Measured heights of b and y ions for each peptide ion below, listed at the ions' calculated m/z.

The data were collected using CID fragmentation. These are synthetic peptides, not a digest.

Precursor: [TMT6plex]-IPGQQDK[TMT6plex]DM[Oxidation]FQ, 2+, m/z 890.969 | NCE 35
(343.254,67) <b1> | (441.180,1) <y3> | (497.328,3) <b3> | (514.750,2) <y6(2+)> | (556.207,1) <y4>
(613.369,9) <b7(2+)> | (625.387,3) <b4> | (671.319,94) <y9(2+)> | (719.845,88) <y10(2+)> | (744.400,19) <b9(2+)>
(753.446,24) <b5> | (817.934,41) <b10(2+)> | (868.473,56) <b6> | (913.465,29) <y5> | (1028.492,4) <y6>
(1156.551,3) <y7> | (1284.609,2) <y8> | (1340.757,3) <b8> | (1341.631,3) <y9> | (1438.683,100) <y10>
(1487.793,2) <b9>

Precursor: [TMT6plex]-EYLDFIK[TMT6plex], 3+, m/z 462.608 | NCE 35
(188.642,1) <y1(2+)> | (245.184,3) <y2(2+)> | (376.276,100) <y1> | (432.773,6) <y5(2+)> | (489.360,38) <y2>
(514.305,1) <y6(2+)> | (522.276,8) <b2> | (635.360,11) <b3> | (636.428,20) <y3> | (750.387,8) <b4>
(751.455,5) <y4> | (897.456,2) <b5>

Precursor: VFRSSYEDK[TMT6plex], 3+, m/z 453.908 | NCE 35
(246.155,18) <y2(2+)> | (247.144,5) <b2> | (289.158,1) <b5(2+)> | (310.676,9) <y3(2+)> | (370.690,15) <b6(2+)>
(376.276,59) <y1> | (392.208,10) <y4(2+)> | (403.245,9) <b3> | (435.211,79) <b7(2+)> | (435.724,35) <y5(2+)>
(479.240,5) <y6(2+)> | (490.277,7) <b4> | (491.303,100) <y2> | (492.725,51) <b8(2+)> | (557.291,38) <y7(2+)>
(577.309,8) <b5> | (620.345,25) <y3> | (630.825,38) <y8(2+)> | (740.373,24) <b6> | (869.415,7) <b7>
(870.441,3) <y5>